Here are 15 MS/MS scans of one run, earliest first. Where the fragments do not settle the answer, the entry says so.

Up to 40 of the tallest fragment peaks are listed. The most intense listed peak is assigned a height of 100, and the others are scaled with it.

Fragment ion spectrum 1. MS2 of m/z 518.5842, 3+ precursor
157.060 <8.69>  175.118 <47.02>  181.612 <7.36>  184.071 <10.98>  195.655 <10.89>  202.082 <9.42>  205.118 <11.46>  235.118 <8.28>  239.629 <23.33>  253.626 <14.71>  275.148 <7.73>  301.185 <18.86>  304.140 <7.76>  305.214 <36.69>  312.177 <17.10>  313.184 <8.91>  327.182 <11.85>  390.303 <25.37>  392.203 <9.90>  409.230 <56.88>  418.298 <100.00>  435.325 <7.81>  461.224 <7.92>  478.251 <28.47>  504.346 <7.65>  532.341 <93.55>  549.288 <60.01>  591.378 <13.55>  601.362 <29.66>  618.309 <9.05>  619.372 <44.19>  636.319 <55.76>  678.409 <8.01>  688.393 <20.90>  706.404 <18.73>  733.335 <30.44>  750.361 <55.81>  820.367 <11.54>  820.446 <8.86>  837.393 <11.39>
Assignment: (tmtpro)-LNSSNSAS(ph)PHR
Confidence: 99%
PTMs: a TMTpro tag on the N-terminus and phosphorylation on S8
Source protein: E3 SUMO-protein ligase RanBP2 (RANBP2, P49792)
Neutral mass: 1552.731 Da
Assigned peaks:
- y1+, 175.12
- y2+, 312.18
- y3+, 409.23
- y3++, 205.12
- b1+, 418.30
- b2+, 532.34
- b3+, 619.37
- b4+, 706.40
- b5+, 820.45
- y3-NH3+, 392.20
- y4-H3PO4+, 478.25
- y4-H3PO4++, 239.63
- y5-H3PO4+, 549.29
- y5-H3PO4++, 275.15
- y6-H3PO4+, 636.32
- y7-H3PO4+, 750.36
- y8-H3PO4+, 837.39
- b3-H2O+, 601.36
- b4-H2O+, 688.39
- a1+, 390.30
- a2+, 504.35
- a3+, 591.38
- a4+, 678.41
- int. NS-H2O, 184.07
- int. NS, 202.08
- int. PH, 235.12
- tag ion, 305.21

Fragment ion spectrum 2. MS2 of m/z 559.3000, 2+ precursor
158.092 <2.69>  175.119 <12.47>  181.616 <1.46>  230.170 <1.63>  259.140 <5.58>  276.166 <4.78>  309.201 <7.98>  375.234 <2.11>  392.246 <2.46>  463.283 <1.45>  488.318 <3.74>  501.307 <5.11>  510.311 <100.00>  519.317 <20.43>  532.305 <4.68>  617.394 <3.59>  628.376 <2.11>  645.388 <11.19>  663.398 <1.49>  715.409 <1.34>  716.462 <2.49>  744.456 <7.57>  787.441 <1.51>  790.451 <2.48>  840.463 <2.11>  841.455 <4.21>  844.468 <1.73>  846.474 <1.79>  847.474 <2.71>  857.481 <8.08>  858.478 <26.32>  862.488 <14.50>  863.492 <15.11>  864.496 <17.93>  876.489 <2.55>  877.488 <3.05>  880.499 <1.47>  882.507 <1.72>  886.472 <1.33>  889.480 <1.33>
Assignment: (tmtpro)-SAS(ph)LVTR
Confidence: 95%
PTMs: a TMTpro tag on the N-terminus and phosphorylation on S3
Source protein: Serine/threonine-protein kinase TAO3 (TAOK3, Q9H2K8)
Neutral mass: 1116.585 Da
Assigned peaks:
- y1+, 175.12
- y2+, 276.17
- y3+, 375.23
- y4+, 488.32
- b1+, 392.25
- b2+, 463.28
- y1-NH3+, 158.09
- y2-NH3+, 259.14
- y6-H3PO4+, 628.38
- b3-H3PO4+, 532.31
- b4-H3PO4+, 645.39
- b5-H3PO4+, 744.46
- precursor-H3PO4++, 510.31

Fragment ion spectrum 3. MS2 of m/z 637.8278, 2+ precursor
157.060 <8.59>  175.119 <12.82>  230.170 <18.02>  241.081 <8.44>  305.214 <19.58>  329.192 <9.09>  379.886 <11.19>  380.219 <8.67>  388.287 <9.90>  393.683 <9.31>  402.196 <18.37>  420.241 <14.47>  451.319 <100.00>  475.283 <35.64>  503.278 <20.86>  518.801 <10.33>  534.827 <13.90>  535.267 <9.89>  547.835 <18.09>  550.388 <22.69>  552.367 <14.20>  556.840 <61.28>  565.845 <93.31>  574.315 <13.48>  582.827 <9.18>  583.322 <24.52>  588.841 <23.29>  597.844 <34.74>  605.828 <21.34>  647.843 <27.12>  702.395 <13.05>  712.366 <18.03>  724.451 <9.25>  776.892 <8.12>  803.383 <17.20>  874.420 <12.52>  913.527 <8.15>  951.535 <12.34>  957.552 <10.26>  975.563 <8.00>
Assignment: (tmtpro)-TS(ph)PVIM(ox)AR
Confidence: 75%
Other contenders: (tmtpro)-T(ph)SPVIM(ox)AR (15%)
Source protein: Rho guanine nucleotide exchange factor 11 (ARHGEF11, O15085)
Neutral mass: 1273.641 Da
Assigned peaks under the best match:
- y1+, 175.12
- y6+, 702.40
- y3-CH4SO+, 329.19
- b2-H3PO4+, 475.28
- precursor-H3PO4++, 588.84
- precursor-CH4SO++, 605.83
- tag ion, 305.21

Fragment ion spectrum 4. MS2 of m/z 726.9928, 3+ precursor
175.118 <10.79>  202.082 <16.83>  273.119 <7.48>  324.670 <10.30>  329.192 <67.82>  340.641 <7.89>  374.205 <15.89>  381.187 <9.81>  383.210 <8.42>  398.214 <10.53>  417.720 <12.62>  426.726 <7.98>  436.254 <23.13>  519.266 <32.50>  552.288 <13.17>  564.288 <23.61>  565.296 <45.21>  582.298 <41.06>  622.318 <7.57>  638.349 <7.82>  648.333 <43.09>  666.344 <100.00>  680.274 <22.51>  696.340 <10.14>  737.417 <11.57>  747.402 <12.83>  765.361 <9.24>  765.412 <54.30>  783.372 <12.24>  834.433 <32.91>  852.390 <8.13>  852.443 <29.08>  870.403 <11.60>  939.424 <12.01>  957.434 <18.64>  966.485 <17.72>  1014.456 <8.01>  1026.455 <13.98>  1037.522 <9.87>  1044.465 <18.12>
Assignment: (tmtpro)-METVSNASSSSNPSS(ph)PGR
Confidence: 98%
PTMs: a TMTpro tag on the N-terminus and phosphorylation on S15
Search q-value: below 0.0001
Source protein: Sister chromatid cohesion protein PDS5 homolog B (PDS5B, Q9NTI5)
Neutral mass: 2177.957 Da
Assigned peaks:
- y1+, 175.12
- y3+, 329.19
- y6+, 680.27
- y6++, 340.64
- b1+, 436.25
- b2+, 565.30
- b3+, 666.34
- b4+, 765.41
- b5+, 852.44
- b6+, 966.49
- b7+, 1037.52
- y4-H3PO4+, 398.21
- y6-H3PO4+, 582.30
- y7-H3PO4+, 696.34
- y8-H3PO4+, 783.37
- y9-H3PO4+, 870.40
- y10-H3PO4+, 957.43
- y11-H3PO4+, 1044.47
- b3-H2O+, 648.33
- b4-H2O+, 747.40
- b5-H2O+, 834.43
- a3+, 638.35
- a4+, 737.42
- int. SN, 202.08
- int. SNA, 273.12

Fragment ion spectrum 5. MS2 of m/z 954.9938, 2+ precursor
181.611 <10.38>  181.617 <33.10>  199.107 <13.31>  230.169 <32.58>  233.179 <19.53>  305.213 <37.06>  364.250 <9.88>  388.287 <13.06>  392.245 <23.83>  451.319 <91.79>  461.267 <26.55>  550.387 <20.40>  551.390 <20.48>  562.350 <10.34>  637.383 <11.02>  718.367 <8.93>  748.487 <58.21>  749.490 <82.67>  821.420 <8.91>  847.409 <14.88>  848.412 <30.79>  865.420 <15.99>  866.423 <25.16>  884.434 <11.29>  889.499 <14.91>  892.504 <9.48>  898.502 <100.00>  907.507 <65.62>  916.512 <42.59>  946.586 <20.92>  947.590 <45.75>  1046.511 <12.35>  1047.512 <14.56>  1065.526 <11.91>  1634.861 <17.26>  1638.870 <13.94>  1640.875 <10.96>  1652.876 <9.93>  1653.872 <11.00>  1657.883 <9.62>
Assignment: (tmtpro)-SS(ph)TSSEPTPTVK(tmtpro)
Confidence: 55%
Other contenders: (tmtpro)-SSTS(ph)SEPTPTVK(tmtpro) (15%); (tmtpro)-SST(ph)SSEPTPTVK(tmtpro) (15%); (tmtpro)-SSTSS(ph)EPTPTVK(tmtpro) (10%)
Source protein: Cytospin-A (SPECC1L, Q69YQ0)
Neutral mass: 1907.973 Da
Assigned peaks under the best match:
- y1+, 451.32
- y2+, 550.39
- y4+, 748.49
- y6+, 946.59
- b1+, 392.25
- b2-H3PO4+, 461.27
- b6-H3PO4+, 865.42
- a1+, 364.25
- tag ion, 305.21

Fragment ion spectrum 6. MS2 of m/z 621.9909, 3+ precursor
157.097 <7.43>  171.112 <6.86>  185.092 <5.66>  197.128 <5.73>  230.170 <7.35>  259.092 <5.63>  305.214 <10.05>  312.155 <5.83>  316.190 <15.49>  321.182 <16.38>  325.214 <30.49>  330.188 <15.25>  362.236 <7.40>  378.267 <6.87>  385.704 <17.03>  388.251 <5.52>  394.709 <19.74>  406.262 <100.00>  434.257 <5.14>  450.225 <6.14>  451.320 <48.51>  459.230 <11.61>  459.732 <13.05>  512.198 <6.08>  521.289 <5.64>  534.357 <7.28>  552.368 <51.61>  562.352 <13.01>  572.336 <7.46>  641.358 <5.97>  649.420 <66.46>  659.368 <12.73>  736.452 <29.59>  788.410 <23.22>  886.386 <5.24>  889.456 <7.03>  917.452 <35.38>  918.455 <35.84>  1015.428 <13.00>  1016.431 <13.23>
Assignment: (tmtpro)-TPS(ph)SEEISPTK(tmtpro)
Confidence: 70%
Other contenders: (tmtpro)-TPSS(ph)EEISPTK(tmtpro) (30%)
Source protein: RalA-binding protein 1 (RALBP1, Q15311)
Neutral mass: 1862.951 Da
Assigned peaks under the best match:
- y1+, 451.32
- y2+, 552.37
- y3+, 649.42
- y3++, 325.21
- y4+, 736.45
- b1+, 406.26
- b5+, 886.39
- b6+, 1015.43
- y2-H2O+, 534.36
- b3-H3PO4+, 572.34
- b4-H3PO4+, 659.37
- b5-H3PO4+, 788.41
- b6-H3PO4+, 917.45
- a1+, 378.27
- int. SP-CO, 157.10
- int. SP, 185.09
- int. EE, 259.09
- tag ion, 305.21
- b6-H3PO4+ M+1, 918.46
- b6+ M+1, 1016.43

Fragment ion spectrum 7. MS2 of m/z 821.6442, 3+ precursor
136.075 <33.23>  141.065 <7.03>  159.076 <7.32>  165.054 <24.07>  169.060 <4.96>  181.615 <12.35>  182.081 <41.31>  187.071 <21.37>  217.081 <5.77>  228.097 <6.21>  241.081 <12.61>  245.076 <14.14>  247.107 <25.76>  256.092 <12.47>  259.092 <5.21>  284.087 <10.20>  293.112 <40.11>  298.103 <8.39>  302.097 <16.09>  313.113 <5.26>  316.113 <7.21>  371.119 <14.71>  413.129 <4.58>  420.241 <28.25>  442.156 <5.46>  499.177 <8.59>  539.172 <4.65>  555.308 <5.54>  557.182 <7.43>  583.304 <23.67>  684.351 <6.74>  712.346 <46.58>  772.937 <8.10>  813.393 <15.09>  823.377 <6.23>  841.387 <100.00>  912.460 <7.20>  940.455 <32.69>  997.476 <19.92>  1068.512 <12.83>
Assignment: (tmtpro)-DYEEVGADS(ph)ADGEDEGEEY
Confidence: 90%
PTMs: a TMTpro tag on the N-terminus and phosphorylation on S9
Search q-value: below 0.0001
Source protein: Tubulin alpha-1C chain (TUBA1C, Q9BQE3)
Neutral mass: 2461.911 Da
Assigned peaks:
- y1+, 182.08
- b1+, 420.24
- b2+, 583.30
- b3+, 712.35
- b4+, 841.39
- b5+, 940.46
- b6+, 997.48
- b7+, 1068.51
- y2-H2O+, 293.11
- b4-H2O+, 823.38
- a2+, 555.31
- a3+, 684.35
- a4+, 813.39
- a5+, 912.46
- int. AD-CO, 159.08
- int. AD, 187.07
- int. ED-CO, 217.08
- int. EE-H2O, 241.08
- int. ED, 245.08
- int. EE, 259.09
- int. DGE-H2O, 284.09
- int. EGE-H2O, 298.10
- int. DGE, 302.10
- int. EGE, 316.11
- Y immonium, 136.08

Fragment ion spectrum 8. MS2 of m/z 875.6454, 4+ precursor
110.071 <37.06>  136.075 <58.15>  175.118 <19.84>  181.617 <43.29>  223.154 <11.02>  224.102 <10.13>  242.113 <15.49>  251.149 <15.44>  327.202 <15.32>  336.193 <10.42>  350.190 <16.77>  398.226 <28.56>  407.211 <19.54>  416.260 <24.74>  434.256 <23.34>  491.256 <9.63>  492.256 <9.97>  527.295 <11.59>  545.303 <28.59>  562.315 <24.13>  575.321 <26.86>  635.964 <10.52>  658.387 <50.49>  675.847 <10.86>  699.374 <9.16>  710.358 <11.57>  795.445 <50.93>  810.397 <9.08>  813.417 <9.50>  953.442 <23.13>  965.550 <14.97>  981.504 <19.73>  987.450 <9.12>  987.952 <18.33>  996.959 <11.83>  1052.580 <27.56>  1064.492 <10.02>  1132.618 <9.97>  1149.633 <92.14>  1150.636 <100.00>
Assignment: (tmtpro)-EQHNVS(ph)PRDS(ph)AEGNDSYPSGIHLELQR
Confidence: 50%
Other contenders: (tmtpro)-EQHNVS(ph)PRDSAEGNDS(ph)YPSGIHLELQR (35%); (tmtpro)-EQHNVS(ph)PRDSAEGNDSY(ph)PSGIHLELQR (5%)
Source protein: Sulfate transporter (SLC26A2, P50443)
Neutral mass: 3498.552 Da
Assigned peaks under the best match:
- y1+, 175.12
- y3+, 416.26
- y4+, 545.30
- y5+, 658.39
- y6+, 795.45
- y6++, 398.23
- y8+, 965.55
- y9+, 1052.58
- y10+, 1149.63
- y10++, 575.32
- b1+, 434.26
- b2+, 562.32
- b3+, 699.37
- b3++, 350.19
- b4+, 813.42
- b4++, 407.21
- y4-H2O+, 527.30
- y10-NH3+, 1132.62
- b6-H3PO4+, 981.50
- b6-H3PO4++, 491.26
- int. IH-CO, 223.15
- int. PSG-H2O, 224.10
- int. PSG, 242.11
- int. IH, 251.15
- int. PSGIH, 492.26
- H immonium, 110.07
- Y immonium, 136.08
- y10+ M+1, 1150.64

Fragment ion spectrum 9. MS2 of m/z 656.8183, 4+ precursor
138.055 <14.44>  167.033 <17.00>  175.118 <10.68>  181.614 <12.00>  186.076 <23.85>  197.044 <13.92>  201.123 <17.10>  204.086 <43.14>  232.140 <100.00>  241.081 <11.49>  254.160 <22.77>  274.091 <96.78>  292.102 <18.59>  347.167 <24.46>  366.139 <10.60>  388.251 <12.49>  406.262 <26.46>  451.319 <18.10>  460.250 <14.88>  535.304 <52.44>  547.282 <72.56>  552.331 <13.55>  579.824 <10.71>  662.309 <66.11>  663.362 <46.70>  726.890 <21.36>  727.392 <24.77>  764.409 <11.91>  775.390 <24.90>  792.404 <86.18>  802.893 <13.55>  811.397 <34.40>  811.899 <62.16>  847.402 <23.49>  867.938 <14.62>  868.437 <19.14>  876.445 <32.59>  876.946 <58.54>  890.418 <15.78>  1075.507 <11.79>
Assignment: (tmtpro)-TEQELPRPQS(ph)PSDLDSLDGR
Confidence: 95%
PTMs: a TMTpro tag on the N-terminus and phosphorylation on S10
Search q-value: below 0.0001
Source protein: Atrophin-1 (ATN1, P54259)
Neutral mass: 2623.244 Da
Assigned peaks:
- y1+, 175.12
- y2+, 232.14
- y3+, 347.17
- y4+, 460.25
- y5+, 547.28
- y6+, 662.31
- y7+, 775.39
- y8+, 890.42
- b1+, 406.26
- b2+, 535.30
- b3+, 663.36
- b4+, 792.40
- b7++, 579.82
- y15-H3PO4++, 811.40
- b10-H3PO4++, 726.89
- b13-H3PO4++, 876.45
- a4+, 764.41
- int. SL, 201.12
- int. PR, 254.16
- b10-H3PO4++ M+1, 727.39
- y15-H3PO4++ M+1, 811.90
- b13-H3PO4++ M+1, 876.95

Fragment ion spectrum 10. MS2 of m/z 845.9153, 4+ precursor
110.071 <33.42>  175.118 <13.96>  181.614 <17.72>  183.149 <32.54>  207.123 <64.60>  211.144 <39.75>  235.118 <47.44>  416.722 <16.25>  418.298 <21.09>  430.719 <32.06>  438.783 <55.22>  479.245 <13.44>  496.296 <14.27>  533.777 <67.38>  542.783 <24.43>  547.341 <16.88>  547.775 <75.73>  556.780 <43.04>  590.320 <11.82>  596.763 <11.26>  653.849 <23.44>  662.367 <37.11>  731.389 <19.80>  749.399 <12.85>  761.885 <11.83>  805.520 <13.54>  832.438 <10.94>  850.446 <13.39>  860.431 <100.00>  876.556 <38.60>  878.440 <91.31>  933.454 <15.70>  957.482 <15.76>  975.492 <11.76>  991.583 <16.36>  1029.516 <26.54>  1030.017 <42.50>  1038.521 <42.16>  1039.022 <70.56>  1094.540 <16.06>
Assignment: (tmtpro)-IEDS(ph)EPHIPLIDDTDAEDDAPTK(tmtpro)R
Confidence: 98%
PTMs: a TMTpro tag on the N-terminus, phosphorylation on S4 and a TMTpro tag on K23
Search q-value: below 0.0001
Source protein: Plasma membrane calcium-transporting ATPase 1 (ATP2B1, P20020)
Neutral mass: 3379.632 Da
Assigned peaks:
- y1+, 175.12
- y4+, 805.52
- y5+, 876.56
- y5++, 438.78
- y6+, 991.58
- y6++, 496.30
- y9++, 653.85
- y11++, 761.89
- y14++, 933.45
- y16++, 1038.52
- b1+, 418.30
- b2+, 547.34
- b3+, 662.37
- b7++, 596.76
- y16-H2O++, 1029.52
- y16-NH3++, 1030.02
- b4-H3PO4+, 731.39
- b5-H3PO4+, 860.43
- b6-H3PO4+, 957.48
- b7-H3PO4+, 1094.54
- b7-H3PO4++, 547.78
- int. IP-CO, 183.15
- int. PH-CO, 207.12
- int. IP, 211.14
- int. PH, 235.12
- H immonium, 110.07
- y16++ M+1, 1039.02

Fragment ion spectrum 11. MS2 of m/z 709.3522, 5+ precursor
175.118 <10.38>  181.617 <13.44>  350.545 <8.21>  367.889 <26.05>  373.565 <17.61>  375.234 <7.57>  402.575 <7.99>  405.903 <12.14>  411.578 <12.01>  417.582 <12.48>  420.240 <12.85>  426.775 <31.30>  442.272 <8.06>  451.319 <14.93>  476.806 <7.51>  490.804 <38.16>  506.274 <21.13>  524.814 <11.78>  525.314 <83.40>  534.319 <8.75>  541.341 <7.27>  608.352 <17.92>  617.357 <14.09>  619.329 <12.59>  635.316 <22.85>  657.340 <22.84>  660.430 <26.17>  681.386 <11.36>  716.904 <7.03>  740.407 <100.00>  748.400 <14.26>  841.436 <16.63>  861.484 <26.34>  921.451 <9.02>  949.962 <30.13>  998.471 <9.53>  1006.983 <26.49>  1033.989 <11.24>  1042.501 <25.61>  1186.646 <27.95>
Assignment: (tmtpro)-DK(tmtpro)QS(ph)PSQANGC(cam)SDHRPIDILEMLSR
Confidence: 70%
Other contenders: (tmtpro)-DK(tmtpro)QSPS(ph)QANGC(cam)SDHRPIDILEMLSR (30%)
Source protein: mRNA-decapping enzyme 1A (DCP1A, Q9NPI6)
Neutral mass: 3541.725 Da
Assigned peaks under the best match:
- y1+, 175.12
- y3+, 375.23
- y4+, 506.27
- y5+, 635.32
- y6+, 748.40
- y7+, 861.48
- y10+, 1186.65
- y12++, 740.41
- y14++, 841.44
- y15++, 921.45
- y16++, 949.96
- y17++, 1006.98
- y18++, 1042.50
- b1+, 420.24
- b2++, 426.78
- b3++, 490.80
- y17-NH3++, 998.47
- y18-NH3++, 1033.99
- b4-H3PO4++, 525.31
- b6-H3PO4++, 617.36
- b6-H2O++, 657.34
- b7-H3PO4++, 681.39
- b8-H3PO4++, 716.90

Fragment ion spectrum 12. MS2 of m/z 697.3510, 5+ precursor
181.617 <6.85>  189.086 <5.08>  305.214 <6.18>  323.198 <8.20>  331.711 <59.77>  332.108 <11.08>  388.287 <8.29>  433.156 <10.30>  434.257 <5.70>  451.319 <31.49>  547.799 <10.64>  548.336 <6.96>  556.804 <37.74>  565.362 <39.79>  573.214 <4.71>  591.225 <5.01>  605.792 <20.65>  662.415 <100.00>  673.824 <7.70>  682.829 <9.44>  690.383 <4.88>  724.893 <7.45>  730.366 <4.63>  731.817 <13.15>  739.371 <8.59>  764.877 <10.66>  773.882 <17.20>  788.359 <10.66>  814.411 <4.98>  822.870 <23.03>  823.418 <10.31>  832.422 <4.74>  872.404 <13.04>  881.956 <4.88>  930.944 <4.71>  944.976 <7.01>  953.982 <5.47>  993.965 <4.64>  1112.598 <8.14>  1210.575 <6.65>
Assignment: (tmtpro)-EVS(ph)SRPST(ph)PGLSVVSGISATSEDIPNK(tmtpro)
Confidence: 25%
Other contenders: (tmtpro)-EVSS(ph)RPST(ph)PGLSVVSGISATSEDIPNK(tmtpro) (20%); (tmtpro)-EVSSRPS(ph)T(ph)PGLSVVSGISATSEDIPNK(tmtpro) (10%); (tmtpro)-EVS(ph)S(ph)RPSTPGLSVVSGISATSEDIPNK(tmtpro) (10%)
Neutral mass: 3481.719 Da
Assigned peaks under the best match:
- y1+, 451.32
- y2+, 565.36
- y3+, 662.42
- y3++, 331.71
- b1+, 434.26
- b10++, 731.82
- b11++, 788.36
- b14++, 930.94
- y2-NH3+, 548.34
- y3-NH3++, 323.20
- b8-H3PO4+, 1210.58
- b8-H3PO4++, 605.79
- b10-H3PO4++, 682.83
- b11-H3PO4++, 739.37
- b12-H2O++, 822.87
- b13-H3PO4++, 832.42
- b13-H2O++, 872.40
- b14-H3PO4++, 881.96
- b16-H3PO4++, 953.98
- b16-H2O++, 993.97
- int. TS, 189.09
- int. SED, 332.11
- int. TSED, 433.16
- tag ion, 305.21

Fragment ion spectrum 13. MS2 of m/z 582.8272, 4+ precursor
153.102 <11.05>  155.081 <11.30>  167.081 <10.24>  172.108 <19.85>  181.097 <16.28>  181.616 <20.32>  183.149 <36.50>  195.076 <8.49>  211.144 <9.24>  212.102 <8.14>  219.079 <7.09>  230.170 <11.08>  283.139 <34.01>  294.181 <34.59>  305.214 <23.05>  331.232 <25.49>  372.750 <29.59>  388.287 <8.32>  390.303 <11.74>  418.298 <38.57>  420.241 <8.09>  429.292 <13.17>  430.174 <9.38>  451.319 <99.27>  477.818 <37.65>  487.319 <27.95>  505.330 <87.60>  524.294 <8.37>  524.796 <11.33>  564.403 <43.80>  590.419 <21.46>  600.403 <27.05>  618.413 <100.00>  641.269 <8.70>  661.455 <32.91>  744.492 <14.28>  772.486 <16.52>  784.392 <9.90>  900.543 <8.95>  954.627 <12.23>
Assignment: (tmtpro)-ISLPGQM(ox)AGTPIT(ph)PLK(tmtpro)
Confidence: 99%
PTMs: a TMTpro tag on the N-terminus, oxidation on M7, phosphorylation on T13 and a TMTpro tag on K16
Source protein: Golgi reassembly-stacking protein 2 (GORASP2, Q9H8Y8)
Neutral mass: 2327.280 Da
Assigned peaks:
- y1+, 451.32
- y2+, 564.40
- y3+, 661.46
- y3++, 331.23
- b1+, 418.30
- b2+, 505.33
- b3+, 618.41
- b5+, 772.49
- b6+, 900.54
- y4-H3PO4+, 744.49
- y4-H3PO4++, 372.75
- y5-H3PO4++, 429.29
- y6-H3PO4+, 954.63
- y6-H3PO4++, 477.82
- b2-H2O+, 487.32
- b3-H2O+, 600.40
- a1+, 390.30
- a3+, 590.42
- int. PG, 155.08
- int. LP-CO, 183.15
- int. LP, 211.14
- int. M(ox)A, 219.08
- int. PGQ, 283.14
- int. PGQM(ox), 430.17
- tag ion, 305.21

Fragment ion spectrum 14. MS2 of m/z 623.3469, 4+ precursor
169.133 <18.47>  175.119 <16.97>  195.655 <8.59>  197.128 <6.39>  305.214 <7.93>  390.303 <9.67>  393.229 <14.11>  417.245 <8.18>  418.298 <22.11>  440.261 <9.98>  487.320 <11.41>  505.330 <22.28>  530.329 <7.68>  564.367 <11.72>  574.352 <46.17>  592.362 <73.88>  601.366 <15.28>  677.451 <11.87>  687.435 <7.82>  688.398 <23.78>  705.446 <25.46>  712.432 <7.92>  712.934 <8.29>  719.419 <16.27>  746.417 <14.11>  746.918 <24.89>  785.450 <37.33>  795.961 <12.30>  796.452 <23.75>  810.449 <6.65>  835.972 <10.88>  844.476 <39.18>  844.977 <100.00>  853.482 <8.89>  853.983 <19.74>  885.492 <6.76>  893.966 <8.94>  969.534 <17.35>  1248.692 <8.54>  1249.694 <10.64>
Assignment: (tmtpro)-ISSLPVSRPIS(ph)PSPSAILER
Confidence: 85%
Other contenders: (tmtpro)-ISSLPVS(ph)RPISPSPSAILER (10%)
PTMs: a TMTpro tag on the N-terminus and phosphorylation on S11
Source protein: Sickle tail protein homolog (KIAA1217, Q5T5P2)
Neutral mass: 2489.358 Da
Assigned peaks under the best match:
- y1+, 175.12
- y3+, 417.25
- y4+, 530.33
- y5+, 601.37
- y6+, 688.40
- y7+, 785.45
- y7++, 393.23
- y9+, 969.53
- b1+, 418.30
- b2+, 505.33
- b3+, 592.36
- b4+, 705.45
- y12-H3PO4+, 1248.69
- y14-H3PO4++, 746.42
- y16-H3PO4++, 844.48
- b2-H2O+, 487.32
- b3-H2O+, 574.35
- b4-H2O+, 687.44
- b11-H3PO4++, 712.43
- a1+, 390.30
- a3+, 564.37
- a4+, 677.45
- int. PV-CO, 169.13
- int. PV, 197.13
- int. PVSR, 440.26
- tag ion, 305.21
- b11-H3PO4++ M+1, 712.93
- y14-H3PO4++ M+1, 746.92
- y12-H3PO4+ M+1, 1249.69

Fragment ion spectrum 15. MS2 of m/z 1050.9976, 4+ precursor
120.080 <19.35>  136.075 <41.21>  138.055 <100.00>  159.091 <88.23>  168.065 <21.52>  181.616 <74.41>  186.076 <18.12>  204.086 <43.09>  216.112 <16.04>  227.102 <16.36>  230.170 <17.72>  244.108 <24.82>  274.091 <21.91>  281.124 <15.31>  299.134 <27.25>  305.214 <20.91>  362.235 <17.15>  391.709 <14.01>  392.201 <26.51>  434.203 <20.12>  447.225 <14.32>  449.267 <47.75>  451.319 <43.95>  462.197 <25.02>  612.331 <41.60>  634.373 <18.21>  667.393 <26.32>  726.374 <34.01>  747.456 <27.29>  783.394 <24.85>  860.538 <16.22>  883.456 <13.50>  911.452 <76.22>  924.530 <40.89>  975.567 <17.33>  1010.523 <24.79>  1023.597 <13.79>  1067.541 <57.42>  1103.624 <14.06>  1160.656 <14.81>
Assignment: (tmtpro)-GSYNGQVGWFPSNYVTEEGDS(ph)PLGDHVGSLSEK(tmtpro)
Confidence: 60%
Other contenders: (tmtpro)-GSYNGQVGWFPS(ph)NYVTEEGDSPLGDHVGSLSEK(tmtpro) (15%); (tmtpro)-GSYNGQVGWFPSNYVT(ph)EEGDSPLGDHVGSLSEK(tmtpro) (10%); (tmtpro)-GSYNGQVGWFPSNY(ph)VTEEGDSPLGDHVGSLSEK(tmtpro) (5%)
Source protein: SH2/SH3 adapter protein NCK1 (NCK1, P16333)
Neutral mass: 4199.961 Da
Assigned peaks under the best match:
- y1+, 451.32
- y3+, 667.39
- y6+, 924.53
- y7+, 1023.60
- y8+, 1160.66
- b1+, 362.24
- b2+, 449.27
- b3+, 612.33
- b4+, 726.37
- b5+, 783.39
- b6+, 911.45
- b7+, 1010.52
- b8+, 1067.54
- a6+, 883.46
- int. GW-CO, 216.11
- int. GW, 244.11
- int. PSN-H2O, 281.12
- int. PSN, 299.13
- int. PSNY, 462.20
- F immonium, 120.08
- Y immonium, 136.08
- W immonium, 159.09
- tag ion, 305.21

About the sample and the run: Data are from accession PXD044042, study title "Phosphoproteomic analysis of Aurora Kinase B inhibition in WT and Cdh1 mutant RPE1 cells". Taxon: Homo sapiens. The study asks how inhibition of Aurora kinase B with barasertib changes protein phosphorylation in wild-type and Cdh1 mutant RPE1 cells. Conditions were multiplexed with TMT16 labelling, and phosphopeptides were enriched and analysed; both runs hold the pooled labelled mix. The sample: strain: RPE1; material: cells; tmt mix: wild type and Cdh1 mutant, barasertib and untreated. The protease used was trypsin. Mass spectrometer: Orbitrap Eclipse. Fragmentation method: HCD.